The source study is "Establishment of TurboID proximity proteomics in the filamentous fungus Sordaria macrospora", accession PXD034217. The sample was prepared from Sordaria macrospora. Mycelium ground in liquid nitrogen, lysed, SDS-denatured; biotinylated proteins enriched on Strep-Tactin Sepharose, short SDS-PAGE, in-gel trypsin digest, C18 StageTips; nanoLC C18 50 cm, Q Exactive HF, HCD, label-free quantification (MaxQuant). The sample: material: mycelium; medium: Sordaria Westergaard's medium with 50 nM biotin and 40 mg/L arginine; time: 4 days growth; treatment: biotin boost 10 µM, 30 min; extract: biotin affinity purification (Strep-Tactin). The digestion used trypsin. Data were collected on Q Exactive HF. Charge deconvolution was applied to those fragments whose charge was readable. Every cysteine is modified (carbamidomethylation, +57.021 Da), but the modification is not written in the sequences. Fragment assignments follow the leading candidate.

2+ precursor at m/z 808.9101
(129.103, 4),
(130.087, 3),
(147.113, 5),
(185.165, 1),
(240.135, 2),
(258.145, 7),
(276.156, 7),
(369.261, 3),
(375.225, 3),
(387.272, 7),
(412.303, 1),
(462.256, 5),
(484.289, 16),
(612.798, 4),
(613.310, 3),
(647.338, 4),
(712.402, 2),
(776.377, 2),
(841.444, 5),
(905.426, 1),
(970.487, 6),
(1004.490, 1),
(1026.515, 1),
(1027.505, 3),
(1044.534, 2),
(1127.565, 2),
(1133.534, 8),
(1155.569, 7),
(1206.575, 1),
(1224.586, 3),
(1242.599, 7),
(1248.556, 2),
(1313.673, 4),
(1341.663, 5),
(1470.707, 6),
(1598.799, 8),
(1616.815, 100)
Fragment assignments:
- y1-H2O, 129.103
- y1-NH3, 130.087
- y1, 147.113
- a2, 185.165
- y2-H2O, 258.145
- y2, 276.156
- b3, 369.261
- y3, 375.225
- y4, 462.256
- b4, 484.289
- b11-H2O^2, 612.798
- y6, 647.338
- b6, 712.402
- y7, 776.377
- b7, 841.444
- y8, 905.426
- b8, 970.487
- y9, 1004.490
- b9, 1027.505
- a10, 1127.565
- y10, 1133.534
- b10, 1155.569
- b11-H2O, 1224.586
- b11, 1242.599
- y11, 1248.556
- a12, 1313.673
- b12, 1341.663
- b13, 1470.707
- p, 1616.815
Peptide candidates:
* VLRN[Deamidated]EVEEGQSVEK (prob. 99%)
Modifications: deamidation on N4; Chemical formula: C67H113N19O27; Mass error: +0.2 ppm; Bonds covered: 11 of 13; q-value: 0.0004; Protein match: Uncharacterized protein (SMACR_01282, A0A8S8ZXI4); Position in protein: 679-692; Taxon: Sordaria macrospora; Residues whose order the peaks leave open: V1-R3